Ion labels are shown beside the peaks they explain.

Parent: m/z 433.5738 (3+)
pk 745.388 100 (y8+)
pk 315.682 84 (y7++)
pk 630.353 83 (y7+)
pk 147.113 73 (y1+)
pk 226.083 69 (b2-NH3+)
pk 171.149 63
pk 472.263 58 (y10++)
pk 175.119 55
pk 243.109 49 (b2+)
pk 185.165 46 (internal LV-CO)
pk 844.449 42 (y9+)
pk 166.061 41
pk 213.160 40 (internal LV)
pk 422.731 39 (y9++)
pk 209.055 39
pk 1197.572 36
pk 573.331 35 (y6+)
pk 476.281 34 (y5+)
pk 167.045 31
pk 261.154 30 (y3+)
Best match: NQLVVDGPSKGGK
Match probability: 0.99
Calculated monoisotopic mass: 1297.6990 Da
Explained intensity: 75%
Bond coverage: 9 of 12
Measured neutral mass: 1297.700 Da
Residues the ladder does not order: N1-Q2, S9-K10

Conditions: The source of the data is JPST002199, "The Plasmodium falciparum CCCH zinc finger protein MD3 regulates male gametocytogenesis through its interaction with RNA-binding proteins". The sample: organism: Plasmodium falciparum. Proteins were cut into peptides with trypsin. MS2 fragmentation method: HCD.